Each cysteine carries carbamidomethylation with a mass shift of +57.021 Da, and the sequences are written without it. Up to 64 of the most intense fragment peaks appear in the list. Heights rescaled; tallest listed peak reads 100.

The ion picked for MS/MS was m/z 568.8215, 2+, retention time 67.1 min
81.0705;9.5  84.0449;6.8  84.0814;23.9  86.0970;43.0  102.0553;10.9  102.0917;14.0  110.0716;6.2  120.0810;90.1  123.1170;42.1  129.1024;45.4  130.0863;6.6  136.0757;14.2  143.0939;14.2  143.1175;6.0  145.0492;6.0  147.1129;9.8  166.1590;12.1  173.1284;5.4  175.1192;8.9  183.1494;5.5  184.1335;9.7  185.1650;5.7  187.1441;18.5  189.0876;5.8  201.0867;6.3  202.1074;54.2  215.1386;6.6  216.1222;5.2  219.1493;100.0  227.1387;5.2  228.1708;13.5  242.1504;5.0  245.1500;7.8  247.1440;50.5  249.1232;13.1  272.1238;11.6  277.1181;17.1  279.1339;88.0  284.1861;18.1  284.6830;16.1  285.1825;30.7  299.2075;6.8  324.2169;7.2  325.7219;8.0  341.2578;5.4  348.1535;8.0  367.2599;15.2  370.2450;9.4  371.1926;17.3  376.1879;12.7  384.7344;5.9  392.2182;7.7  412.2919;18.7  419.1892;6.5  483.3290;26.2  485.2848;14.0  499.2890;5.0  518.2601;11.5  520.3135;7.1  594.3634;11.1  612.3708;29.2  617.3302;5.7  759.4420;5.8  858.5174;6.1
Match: VFEAAVKIPY
Probability: 0.99
Chemical formula: C56H85N11O14
Calculated mass: 1135.6277 Da
Matched intensity: 50%
Cleavages seen: 6 of 9
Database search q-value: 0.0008
Order not fixed by the main ion series: V1-F2, P9-Y10
Fragment matches:
84.0449  immonium E-H2O
84.0814  immonium K-NH3
86.0970  immonium L/I
102.0553  immonium E
120.0810  immonium F
136.0757  immonium Y
219.1493  a2
242.1504  int(AAV)
247.1440  b2
272.1238  int(EAA)
279.1339  y2
299.2075  int(AVK)
341.2578  int(VKI)
348.1535  int(FEA)
370.2450  int(AAVK)
371.1926  int(EAAV)
376.1879  b3
392.2182  y3
412.2919  int(AVKI)
518.2601  b5
520.3135  y4
617.3302  b6
858.5174  b8

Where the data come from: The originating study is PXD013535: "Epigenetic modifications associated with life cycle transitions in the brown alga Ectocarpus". The sample derives from Ectocarpus siliculosus. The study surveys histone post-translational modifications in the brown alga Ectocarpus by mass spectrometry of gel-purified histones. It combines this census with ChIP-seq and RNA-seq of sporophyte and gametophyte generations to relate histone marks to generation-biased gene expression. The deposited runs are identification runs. Sample details: strain: Ec32; material: histones from isolated nuclei; extract: acid-extracted histones, SDS-PAGE gel band, protease digest. The digestion used trypsin. Instrument: Q Exactive HF-X (fragmentation by HCD).